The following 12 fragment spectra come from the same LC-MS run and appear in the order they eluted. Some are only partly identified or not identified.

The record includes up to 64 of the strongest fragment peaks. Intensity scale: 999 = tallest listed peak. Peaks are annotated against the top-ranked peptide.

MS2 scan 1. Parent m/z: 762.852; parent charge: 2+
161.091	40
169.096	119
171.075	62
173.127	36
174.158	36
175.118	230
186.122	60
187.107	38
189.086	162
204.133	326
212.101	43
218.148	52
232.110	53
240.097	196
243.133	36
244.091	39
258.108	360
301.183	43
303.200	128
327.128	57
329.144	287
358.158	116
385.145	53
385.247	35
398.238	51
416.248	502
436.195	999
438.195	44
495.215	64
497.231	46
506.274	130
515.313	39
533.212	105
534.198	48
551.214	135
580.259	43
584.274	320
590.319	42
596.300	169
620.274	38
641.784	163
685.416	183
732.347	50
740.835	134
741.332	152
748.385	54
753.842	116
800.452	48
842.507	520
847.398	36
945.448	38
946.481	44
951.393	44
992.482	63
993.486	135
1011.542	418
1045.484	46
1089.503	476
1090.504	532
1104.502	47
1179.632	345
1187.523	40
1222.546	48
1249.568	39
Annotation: no ion series assigned
Ranking: no reliable match

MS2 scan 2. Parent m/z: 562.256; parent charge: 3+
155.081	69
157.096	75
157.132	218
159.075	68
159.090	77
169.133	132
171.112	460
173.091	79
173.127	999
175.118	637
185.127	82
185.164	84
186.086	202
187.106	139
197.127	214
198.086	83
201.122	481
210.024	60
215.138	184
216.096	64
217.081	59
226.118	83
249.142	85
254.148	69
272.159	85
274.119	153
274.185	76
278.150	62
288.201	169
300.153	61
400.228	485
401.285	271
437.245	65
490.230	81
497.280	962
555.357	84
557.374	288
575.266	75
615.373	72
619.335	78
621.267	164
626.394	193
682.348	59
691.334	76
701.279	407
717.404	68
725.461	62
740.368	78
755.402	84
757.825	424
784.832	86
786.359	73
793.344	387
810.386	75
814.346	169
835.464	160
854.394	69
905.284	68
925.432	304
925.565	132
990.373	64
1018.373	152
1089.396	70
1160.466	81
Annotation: no ion series assigned
Ranking: no confident match

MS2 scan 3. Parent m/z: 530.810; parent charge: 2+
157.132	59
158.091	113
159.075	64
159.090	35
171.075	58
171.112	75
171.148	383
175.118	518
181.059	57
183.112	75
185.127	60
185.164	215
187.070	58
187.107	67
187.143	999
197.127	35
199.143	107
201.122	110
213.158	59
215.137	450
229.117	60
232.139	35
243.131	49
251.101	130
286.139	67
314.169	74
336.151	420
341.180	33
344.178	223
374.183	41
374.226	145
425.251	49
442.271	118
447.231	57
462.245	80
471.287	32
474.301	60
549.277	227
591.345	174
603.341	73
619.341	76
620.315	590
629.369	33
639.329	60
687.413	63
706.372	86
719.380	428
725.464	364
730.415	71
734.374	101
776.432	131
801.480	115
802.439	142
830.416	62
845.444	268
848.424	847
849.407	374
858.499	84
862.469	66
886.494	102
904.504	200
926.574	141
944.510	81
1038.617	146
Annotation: 175.118 (y1 +R), 232.139 (y2 +G), 442.271 (y4 +PI), 725.464 (y7 +ALV), 862.469 (y8 +D[Cation:Na]), 199.143 (b2 +VV), 336.151 (b3 +D[Cation:Na]), 619.341 (b6 +ALV), 886.494 (b9 +PIG), 158.091 (y1-NH3), 425.251 (y4-NH3), 845.444 (y8-NH3), 944.510 (y9-NH3), 171.148 (a2), 591.345 (a6), 858.499 (a9)
Ranking:
  VVDALVPIGR and a sodium ion in place of a proton (+21.982 Da), position not fixed by the fragments	90%

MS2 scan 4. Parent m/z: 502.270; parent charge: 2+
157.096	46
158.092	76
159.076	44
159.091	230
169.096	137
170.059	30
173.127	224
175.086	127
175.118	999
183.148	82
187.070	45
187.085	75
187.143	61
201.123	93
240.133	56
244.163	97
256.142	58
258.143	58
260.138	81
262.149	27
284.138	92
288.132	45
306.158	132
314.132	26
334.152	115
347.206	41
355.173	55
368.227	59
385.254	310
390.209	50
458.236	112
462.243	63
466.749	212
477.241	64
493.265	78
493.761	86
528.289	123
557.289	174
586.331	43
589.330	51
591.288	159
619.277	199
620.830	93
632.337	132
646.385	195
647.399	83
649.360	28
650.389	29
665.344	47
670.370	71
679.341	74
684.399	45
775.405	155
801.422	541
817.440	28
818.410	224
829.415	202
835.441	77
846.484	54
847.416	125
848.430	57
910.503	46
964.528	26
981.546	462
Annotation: 175.118 (y1 +R), 385.254 (y3 +PL), 649.360 (y5 +IE[Cation:Na]), 835.441 (y6 +W), 466.749 (y7(2+) +P), 169.096 (b2 +AP), 355.173 (b3 +W), 619.277 (b5 +IE[Cation:Na]), 829.415 (b7 +PL), 158.092 (y1-NH3), 368.227 (y3-NH3), 632.337 (y5-NH3), 818.410 (y6-NH3), 458.236 (y7-NH3(2+)), 591.288 (a5), 801.422 (a7), 493.265 (parent-H2O(2+)), 256.142 (internal PW-CO), 284.138 (internal PW), 159.091 (imm. W)
Ranking:
  APWIEPLR with a sodium ion in place of a proton (+21.982 Da); the site is not settled	90%

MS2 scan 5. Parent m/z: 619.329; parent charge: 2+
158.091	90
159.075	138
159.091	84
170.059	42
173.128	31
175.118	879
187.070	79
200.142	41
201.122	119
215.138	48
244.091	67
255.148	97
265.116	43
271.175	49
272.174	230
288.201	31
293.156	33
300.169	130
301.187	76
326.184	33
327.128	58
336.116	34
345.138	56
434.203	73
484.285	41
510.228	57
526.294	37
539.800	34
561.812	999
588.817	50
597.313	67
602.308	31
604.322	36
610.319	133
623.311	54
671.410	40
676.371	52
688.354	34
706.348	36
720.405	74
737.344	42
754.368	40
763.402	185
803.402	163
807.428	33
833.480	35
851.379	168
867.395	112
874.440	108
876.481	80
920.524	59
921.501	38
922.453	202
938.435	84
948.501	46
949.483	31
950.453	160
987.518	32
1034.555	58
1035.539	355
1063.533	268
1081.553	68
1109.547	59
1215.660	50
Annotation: no ion series assigned
Ranking: no reliable match

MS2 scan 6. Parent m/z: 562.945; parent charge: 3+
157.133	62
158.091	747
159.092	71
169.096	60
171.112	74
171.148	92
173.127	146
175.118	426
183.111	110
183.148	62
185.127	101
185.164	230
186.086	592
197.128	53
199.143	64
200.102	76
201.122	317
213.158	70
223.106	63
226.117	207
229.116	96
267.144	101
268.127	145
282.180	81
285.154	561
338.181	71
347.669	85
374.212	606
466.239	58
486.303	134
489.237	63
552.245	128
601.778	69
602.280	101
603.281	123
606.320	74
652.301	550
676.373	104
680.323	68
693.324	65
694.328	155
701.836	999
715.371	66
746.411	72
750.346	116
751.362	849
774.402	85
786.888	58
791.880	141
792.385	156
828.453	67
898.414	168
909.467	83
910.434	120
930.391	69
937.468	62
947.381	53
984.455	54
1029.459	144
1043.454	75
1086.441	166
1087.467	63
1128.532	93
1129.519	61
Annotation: no ion series assigned
Ranking: not identified

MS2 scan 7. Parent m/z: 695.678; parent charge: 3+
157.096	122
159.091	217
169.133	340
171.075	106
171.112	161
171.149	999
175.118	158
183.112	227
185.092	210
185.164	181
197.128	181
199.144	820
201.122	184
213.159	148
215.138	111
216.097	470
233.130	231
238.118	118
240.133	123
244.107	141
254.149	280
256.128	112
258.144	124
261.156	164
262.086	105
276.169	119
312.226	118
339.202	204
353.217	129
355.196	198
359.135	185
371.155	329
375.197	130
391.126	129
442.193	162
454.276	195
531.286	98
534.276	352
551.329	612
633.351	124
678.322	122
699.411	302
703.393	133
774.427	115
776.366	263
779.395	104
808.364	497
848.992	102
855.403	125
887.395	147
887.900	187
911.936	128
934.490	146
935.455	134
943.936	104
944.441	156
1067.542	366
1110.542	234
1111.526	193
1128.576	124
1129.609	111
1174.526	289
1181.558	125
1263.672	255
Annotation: 261.156 (y2 +NK), 375.197 (y3 +N), 531.286 (y5 +GV), 678.322 (y6 +M[Oxidation]), 808.364 (y15(2+)), 887.395 (y17(2+) +SA), 943.936 (y18(2+) +I), 199.144 (b2 +VV), 312.226 (b3 +I), 776.366 (y15-CH4SO(2+)), 855.403 (y17-CH4SO(2+)), 911.936 (y18-CH4SO(2+)), 171.149 (a2), 238.118 (internal SAP-H2O), 256.128 (internal SAP), 887.900 (y17(2+) isotope), 944.441 (y18(2+) isotope)
Ranking:
  VVISAPSADAPMFVM[Oxidation]GVNNK plus a sodium ion in place of a proton (+21.982 Da), site not determined	40%

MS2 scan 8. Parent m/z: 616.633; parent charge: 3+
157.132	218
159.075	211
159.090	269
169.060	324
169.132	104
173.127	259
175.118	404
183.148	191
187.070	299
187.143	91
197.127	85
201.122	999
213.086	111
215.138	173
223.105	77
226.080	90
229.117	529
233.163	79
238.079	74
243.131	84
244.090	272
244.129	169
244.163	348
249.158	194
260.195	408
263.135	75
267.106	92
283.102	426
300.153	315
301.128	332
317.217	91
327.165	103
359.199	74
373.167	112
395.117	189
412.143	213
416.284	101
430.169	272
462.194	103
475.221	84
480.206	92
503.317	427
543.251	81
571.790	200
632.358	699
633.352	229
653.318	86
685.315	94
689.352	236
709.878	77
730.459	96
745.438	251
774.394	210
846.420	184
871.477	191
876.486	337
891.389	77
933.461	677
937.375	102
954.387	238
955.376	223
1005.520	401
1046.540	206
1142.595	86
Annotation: no ion series assigned
Ranking: unassigned

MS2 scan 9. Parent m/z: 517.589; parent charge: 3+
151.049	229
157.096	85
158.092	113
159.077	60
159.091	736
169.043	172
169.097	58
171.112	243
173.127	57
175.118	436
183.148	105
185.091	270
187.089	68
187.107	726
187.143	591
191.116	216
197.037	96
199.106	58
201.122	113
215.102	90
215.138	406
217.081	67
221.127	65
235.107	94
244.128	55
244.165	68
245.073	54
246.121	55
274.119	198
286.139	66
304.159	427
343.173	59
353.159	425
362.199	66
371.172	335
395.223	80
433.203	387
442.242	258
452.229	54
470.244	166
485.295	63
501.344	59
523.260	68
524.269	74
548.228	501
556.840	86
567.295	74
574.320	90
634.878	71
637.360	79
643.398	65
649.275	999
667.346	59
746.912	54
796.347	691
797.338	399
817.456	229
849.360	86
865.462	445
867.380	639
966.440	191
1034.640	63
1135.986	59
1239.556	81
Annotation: no ion series assigned
Ranking: unassigned

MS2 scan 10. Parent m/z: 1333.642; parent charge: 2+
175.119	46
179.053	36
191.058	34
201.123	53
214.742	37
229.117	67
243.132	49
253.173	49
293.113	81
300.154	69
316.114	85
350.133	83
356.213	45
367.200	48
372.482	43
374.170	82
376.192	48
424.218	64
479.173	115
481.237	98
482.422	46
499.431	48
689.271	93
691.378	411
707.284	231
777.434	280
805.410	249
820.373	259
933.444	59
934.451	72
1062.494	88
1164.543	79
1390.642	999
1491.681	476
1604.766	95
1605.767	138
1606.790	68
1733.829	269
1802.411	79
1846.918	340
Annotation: no ion series assigned
Ranking: unknown

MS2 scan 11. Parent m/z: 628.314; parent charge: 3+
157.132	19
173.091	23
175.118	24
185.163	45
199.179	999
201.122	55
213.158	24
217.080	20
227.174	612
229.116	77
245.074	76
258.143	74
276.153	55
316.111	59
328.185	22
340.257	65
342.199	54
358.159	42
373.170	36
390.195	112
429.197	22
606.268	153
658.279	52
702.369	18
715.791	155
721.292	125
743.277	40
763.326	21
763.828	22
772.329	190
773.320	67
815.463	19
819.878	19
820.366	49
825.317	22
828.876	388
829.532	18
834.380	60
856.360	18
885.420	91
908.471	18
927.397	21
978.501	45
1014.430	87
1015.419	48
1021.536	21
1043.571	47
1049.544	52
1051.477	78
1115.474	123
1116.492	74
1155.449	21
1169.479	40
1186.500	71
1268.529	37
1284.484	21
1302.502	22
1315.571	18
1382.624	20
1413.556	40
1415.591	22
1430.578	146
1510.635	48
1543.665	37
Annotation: 276.153 (y2 +EK), 390.195 (y3 +N), 606.268 (y5 +SE), 743.277 (y6 +D[Cation:Na]), 856.360 (y7 +L), 927.397 (y8 +A), 1014.430 (y9 +S), 1115.474 (y10 +T), 1186.500 (y11 +A), 658.279 (y12(2+) +E), 1430.578 (y13 +D), 715.791 (y13(2+)), 1543.665 (y14 +L), 772.329 (y14(2+)), 828.876 (y15(2+) +L), 885.420 (y16(2+) +L), 227.174 (b2 +IL), 340.257 (b3 +L), 258.143 (y2-H2O), 373.170 (y3-NH3), 1169.479 (y11-NH3), 1413.556 (y13-NH3), 763.326 (y14-H2O(2+)), 763.828 (y14-NH3(2+)), 819.878 (y15-H2O(2+)), 820.366 (y15-NH3(2+)), 199.179 (a2), 173.091 (internal AT), 201.122 (internal LD-CO), 217.080 (internal SE), 229.116 (internal LD), 245.074 (internal DE), 316.111 (internal DEA), 342.199 (internal LLD), 358.159 (internal LDE), 429.197 (internal LDEA)
Ranking:
  ILLLDEATSALDSENEK with a sodium ion in place of a proton (+21.982 Da); the site is not settled	90%

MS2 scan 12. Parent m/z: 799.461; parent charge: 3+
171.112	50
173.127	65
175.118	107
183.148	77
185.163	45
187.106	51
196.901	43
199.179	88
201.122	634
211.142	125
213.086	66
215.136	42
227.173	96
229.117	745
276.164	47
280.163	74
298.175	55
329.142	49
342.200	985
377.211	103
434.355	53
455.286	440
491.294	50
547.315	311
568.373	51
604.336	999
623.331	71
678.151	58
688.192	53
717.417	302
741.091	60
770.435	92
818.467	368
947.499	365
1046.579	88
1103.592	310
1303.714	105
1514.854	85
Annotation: no ion series assigned
Ranking: unidentified

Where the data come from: Proteolysis was carried out with trypsin. MS instrument: Q Exactive | fragmentation: HCD.